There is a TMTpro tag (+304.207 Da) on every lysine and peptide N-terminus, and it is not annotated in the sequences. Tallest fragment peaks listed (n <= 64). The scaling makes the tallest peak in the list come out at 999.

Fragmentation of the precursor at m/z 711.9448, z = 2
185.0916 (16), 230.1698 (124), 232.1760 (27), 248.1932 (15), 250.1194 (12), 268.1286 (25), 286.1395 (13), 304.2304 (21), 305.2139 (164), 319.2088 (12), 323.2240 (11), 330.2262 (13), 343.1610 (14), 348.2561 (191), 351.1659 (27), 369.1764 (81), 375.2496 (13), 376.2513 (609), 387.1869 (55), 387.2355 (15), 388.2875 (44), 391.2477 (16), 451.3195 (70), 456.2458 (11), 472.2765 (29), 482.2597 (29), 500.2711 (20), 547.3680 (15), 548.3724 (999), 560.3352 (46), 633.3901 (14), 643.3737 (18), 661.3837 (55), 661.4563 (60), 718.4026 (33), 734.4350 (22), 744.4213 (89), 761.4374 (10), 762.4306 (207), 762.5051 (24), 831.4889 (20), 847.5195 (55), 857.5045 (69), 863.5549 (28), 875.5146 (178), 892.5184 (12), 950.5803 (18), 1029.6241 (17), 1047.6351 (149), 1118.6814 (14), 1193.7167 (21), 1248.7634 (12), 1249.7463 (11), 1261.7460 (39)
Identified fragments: {"185.0916": "internal PS", "268.1286": "internal PST-H2O", "286.1395": "internal PST", "305.2139": "tag ion", "348.2561": "a1", "376.2513": "b1", "387.1869": "internal PSTT", "451.3195": "y1", "500.2711": "internal PSTTI", "548.3724": "y2", "560.3352": "b3", "633.3901": "a4", "643.3737": "b4-H2O", "661.3837": "b4", "661.4563": "y3", "734.4350": "a5", "744.4213": "b5-H2O", "762.4306": "b5", "762.5051": "y4", "847.5195": "a6", "857.5045": "b6-H2O", "863.5549": "y5", "875.5146": "b6", "950.5803": "y6", "1029.6241": "y7-H2O", "1047.6351": "y7"}
Assignment: APSTTIPK
Match confidence: near certain
Formula: C52[13C]14H113N11[15N]4O18
Theoretical neutral mass: 1421.8739 Da
Bonds covered: 7 of 7
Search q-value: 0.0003
Protein: Nascent polypeptide-associated complex subunit alpha, muscle-specific form (Naca, P70670)
Residues the ladder does not order: none

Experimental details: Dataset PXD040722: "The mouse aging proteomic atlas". Source organism: Mus musculus. Enzyme used for proteolysis: trypsin. These spectra were measured on Orbitrap Fusion Lumos.